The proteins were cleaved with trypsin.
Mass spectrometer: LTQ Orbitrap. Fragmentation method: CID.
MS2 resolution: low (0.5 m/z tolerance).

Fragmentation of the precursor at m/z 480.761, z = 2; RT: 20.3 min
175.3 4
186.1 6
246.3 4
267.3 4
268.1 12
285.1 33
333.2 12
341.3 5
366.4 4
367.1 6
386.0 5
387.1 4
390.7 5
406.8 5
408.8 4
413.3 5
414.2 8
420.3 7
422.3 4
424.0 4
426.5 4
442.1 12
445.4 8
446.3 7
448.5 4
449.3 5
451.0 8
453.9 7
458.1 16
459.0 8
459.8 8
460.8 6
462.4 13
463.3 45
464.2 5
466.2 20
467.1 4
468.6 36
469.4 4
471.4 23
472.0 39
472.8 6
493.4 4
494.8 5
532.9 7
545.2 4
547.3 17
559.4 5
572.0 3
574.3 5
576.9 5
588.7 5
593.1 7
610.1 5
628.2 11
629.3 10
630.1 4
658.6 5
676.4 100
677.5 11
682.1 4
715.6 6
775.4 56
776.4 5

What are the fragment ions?
333.2 -> y3 +SAR | 547.3 -> y5 +TL | 676.4 -> y6 +E | 775.4 -> y7 +V | 186.1 -> b2 +NA | 285.1 -> b3 +V | 414.2 -> b4 +E | 628.2 -> b6 +TL | 268.1 -> b3-NH3 | 472.0 -> precursor-H2O²⁺ | 677.5 -> y6+i | 776.4 -> y7+i

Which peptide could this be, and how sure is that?
NAVETLSAR
Confidence: almost certain
Alternative assignments: -

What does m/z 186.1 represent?
That's b2 at m/z 186.1, in other words the first 2 residues (NA), charge 1+.

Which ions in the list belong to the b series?
b2, b3, b4 and b6.